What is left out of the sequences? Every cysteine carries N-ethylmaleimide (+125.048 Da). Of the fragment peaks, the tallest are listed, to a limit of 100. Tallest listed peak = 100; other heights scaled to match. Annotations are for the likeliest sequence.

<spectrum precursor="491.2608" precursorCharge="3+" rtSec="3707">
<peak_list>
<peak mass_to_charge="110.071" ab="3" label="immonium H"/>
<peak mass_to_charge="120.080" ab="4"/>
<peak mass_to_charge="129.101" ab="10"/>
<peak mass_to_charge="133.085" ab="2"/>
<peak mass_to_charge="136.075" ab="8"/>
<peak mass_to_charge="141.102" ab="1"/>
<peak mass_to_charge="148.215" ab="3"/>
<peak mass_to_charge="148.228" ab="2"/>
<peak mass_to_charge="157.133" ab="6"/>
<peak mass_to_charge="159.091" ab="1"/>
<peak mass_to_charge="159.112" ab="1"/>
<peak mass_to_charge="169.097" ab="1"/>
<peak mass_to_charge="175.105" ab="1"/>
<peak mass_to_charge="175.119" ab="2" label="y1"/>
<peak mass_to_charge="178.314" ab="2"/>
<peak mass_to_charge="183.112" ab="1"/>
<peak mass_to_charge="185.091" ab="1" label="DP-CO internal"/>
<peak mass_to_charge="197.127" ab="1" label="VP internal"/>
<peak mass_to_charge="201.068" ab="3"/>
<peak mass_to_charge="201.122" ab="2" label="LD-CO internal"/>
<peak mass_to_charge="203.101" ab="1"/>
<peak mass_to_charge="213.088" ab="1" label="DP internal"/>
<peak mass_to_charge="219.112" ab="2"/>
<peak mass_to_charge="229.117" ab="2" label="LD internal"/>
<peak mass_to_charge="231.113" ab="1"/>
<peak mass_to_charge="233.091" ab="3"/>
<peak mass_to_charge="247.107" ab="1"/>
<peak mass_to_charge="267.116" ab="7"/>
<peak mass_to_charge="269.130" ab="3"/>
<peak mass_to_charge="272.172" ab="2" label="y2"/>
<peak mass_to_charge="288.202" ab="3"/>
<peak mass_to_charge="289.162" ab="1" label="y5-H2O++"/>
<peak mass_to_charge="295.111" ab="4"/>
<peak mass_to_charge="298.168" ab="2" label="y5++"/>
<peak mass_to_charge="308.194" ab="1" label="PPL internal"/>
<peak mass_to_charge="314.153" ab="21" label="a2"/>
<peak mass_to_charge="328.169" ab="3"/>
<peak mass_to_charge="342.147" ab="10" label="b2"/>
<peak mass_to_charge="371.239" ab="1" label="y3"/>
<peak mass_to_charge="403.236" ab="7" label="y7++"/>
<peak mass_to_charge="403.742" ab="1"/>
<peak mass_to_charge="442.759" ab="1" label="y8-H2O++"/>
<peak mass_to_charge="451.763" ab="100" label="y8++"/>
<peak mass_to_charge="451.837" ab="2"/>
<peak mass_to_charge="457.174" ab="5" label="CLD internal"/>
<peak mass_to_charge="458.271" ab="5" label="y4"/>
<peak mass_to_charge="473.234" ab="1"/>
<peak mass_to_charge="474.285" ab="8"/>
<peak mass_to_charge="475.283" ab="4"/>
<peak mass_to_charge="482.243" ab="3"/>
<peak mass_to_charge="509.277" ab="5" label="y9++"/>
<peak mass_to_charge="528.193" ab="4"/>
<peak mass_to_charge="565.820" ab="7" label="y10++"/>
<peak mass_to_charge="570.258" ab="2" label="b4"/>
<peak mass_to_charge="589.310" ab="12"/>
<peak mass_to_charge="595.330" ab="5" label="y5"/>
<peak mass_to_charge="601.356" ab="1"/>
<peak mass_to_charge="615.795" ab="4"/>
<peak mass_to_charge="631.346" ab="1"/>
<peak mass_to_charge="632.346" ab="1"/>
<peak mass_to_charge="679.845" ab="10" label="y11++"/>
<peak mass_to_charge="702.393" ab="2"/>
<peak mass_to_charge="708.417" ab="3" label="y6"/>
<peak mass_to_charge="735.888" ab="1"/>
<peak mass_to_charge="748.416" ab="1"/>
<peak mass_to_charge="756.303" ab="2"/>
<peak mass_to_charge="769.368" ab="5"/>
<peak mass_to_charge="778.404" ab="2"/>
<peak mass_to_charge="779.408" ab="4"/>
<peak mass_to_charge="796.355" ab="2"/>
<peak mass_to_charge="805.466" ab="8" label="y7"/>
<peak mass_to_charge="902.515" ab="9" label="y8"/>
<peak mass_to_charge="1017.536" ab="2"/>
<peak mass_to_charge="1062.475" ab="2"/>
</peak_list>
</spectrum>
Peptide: LCLDPPLHSVPR, probability 0.99
Modifications: only the fixed ones
Molecular formula: C66H106N18O18S
Precursor error: -3.2 ppm
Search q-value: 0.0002
Stretches of unproven order: none

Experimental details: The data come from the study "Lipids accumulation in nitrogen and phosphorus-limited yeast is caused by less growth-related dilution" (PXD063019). The study's record names Yarrowia lipolytica and Rhodotorula toruloides. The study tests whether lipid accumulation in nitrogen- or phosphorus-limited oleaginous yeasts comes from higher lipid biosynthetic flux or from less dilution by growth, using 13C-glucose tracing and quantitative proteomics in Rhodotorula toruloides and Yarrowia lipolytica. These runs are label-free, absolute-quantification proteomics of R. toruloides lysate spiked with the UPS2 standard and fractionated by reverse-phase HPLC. Cleaved with trypsin. Fragmentation type: HCD.